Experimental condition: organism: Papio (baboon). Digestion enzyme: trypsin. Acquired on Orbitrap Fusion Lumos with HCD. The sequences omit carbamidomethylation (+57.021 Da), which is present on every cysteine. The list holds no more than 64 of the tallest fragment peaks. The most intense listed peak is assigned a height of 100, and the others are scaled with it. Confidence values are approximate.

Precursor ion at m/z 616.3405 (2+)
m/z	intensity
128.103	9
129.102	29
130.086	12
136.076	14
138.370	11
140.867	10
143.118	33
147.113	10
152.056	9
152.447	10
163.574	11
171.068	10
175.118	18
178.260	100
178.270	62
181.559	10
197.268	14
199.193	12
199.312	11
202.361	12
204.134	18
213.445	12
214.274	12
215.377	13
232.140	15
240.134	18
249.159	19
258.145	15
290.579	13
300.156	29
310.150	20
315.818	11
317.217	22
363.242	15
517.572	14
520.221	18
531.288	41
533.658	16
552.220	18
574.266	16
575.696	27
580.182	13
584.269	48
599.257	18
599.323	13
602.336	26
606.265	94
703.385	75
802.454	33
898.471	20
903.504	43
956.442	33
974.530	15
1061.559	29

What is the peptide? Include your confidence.
GLSATVTGGQKGR - 99%

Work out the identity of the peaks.
143.118 is a(2), 175.118 is y(1), 232.140 is y(2), 240.134 is b(3)-H2O, 258.145 is b(3), 531.288 is y(11)++, 602.336 is y(6), 703.385 is y(7), 802.454 is y(8), 903.504 is y(9), 974.530 is y(10), 1061.559 is y(11)